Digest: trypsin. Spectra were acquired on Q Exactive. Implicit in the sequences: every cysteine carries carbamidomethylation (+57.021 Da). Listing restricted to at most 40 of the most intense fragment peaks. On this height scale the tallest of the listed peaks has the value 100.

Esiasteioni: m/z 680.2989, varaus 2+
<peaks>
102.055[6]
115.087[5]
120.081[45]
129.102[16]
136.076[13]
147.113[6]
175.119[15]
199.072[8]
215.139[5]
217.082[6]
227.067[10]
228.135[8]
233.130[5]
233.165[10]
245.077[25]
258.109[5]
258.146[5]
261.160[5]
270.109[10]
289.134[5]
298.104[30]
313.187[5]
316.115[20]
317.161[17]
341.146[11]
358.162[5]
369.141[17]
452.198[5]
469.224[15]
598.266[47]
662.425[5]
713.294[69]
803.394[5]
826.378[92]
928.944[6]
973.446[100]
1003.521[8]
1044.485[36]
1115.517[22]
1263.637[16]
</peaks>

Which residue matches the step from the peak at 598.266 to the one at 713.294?
The gap is 115.028, which matches aspartate (D), residue mass 115.027.

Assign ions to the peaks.
y1 +R 175.119 | y3 +YM 469.224 | y4 +E 598.266 | y5 +D 713.294 | y6 +I 826.378 | y7 +F 973.446 | y8 +A 1044.485 | y9 +A 1115.517 | b2 +ED 245.077 | b3 +A 316.115 | y2-NH3 289.134 | y3-NH3 452.198 | b2-H2O 227.067 | b3-H2O 298.104 | b4-H2O 369.141 | a1 102.055 | a2 217.082 | int FI-CO 233.165 | int DAA 258.109 | int FI 261.160 | int IDE 358.162 | immonium F 120.081 | immonium Y 136.076

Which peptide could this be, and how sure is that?
EDAAFIDEYMR
Certainty: almost certain, 99%